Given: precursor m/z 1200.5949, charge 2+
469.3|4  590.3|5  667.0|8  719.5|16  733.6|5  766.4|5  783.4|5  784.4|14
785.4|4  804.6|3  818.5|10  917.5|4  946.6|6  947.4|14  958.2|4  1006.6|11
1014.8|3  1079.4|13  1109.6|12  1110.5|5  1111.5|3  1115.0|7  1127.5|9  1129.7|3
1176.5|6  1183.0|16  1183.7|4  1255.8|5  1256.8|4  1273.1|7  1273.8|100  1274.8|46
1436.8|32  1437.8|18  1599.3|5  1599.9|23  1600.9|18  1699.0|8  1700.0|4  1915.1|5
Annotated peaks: 733.6 y6+; 804.6 y7+ +A; 1006.6 y9+ +TT; 1273.8 y12+ +PGL; 1436.8 y13+ +Y; 1599.9 y14+ +Y; 1699.0 y15+ +V; 1915.1 y17+ +SE; 958.2 y17++; 1014.8 y18++ +I; 1079.4 y19++ +E; 1127.5 b9+; 1255.8 y12-H2O+; 469.3 b4-NH3+; 783.4 b7-H2O+; 784.4 b7-NH3+; 946.6 b8-H2O+; 947.4 b8-NH3+; 1109.6 b9-H2O+; 785.4 b7-NH3+ M+1; 1274.8 y12+ M+1; 1437.8 y13+ M+1; 1600.9 y14+ M+1; 1700.0 y15+ M+1
Candidate peptides: {"QDEISEVYYPGLTTAHLEQAK[Label:13C(6)15N(2)]": "firm, 99%"}
PTMs: a heavy SILAC label on K21
Elemental formula: C100[13C]6H162N24[15N]2O37
Calculated mass: 2399.1736 Da
Explained intensity: 77%
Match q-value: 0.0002
Neutral mass: 2399.175 Da
Residues whose order the peaks leave open: Q1-D2, S5-E6, P10-L12, H16-K21

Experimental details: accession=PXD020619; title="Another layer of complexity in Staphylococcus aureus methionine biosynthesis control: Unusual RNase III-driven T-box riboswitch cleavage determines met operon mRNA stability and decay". This one is from Staphylococcus aureus subsp. aureus str. Newman. Recorded for this sample: strain: Newman; material: cells; medium: chemically defined medium without methionine; treatment: methionine addition after methionine deprivation; dose: 10 mM methionine. For digestion, trypsin was used. Expect fragment mass errors of up to 0.5 m/z.